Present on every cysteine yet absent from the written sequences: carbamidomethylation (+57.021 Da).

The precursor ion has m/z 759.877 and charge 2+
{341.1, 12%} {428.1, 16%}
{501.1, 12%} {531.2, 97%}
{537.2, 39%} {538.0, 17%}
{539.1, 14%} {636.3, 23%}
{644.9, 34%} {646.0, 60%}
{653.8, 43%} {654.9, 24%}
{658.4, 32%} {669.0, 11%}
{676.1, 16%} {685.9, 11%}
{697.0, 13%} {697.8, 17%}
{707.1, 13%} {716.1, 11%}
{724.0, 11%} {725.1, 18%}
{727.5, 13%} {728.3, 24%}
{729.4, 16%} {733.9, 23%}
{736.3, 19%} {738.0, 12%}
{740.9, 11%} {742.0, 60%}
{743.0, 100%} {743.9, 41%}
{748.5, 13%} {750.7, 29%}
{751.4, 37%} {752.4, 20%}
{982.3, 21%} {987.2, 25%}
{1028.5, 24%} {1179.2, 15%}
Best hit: VLQAQDDLVNEM[Oxidation]K, strong
Explained intensity: 17% | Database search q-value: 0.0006 | Order not fixed by the main ion series: V1-L2, A4-L8, N10-K13
Labelled peaks: 653.8 = y11++ | 537.2 = y4 | 750.7 = prec-H2O++ | 636.3 = y5 | 982.3 = b9 | 538.0 = y4 M+1 | 341.1 = b3

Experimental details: Digestion was done with trypsin. Fragmentation | CID. Expect fragment mass errors of up to 0.5 m/z.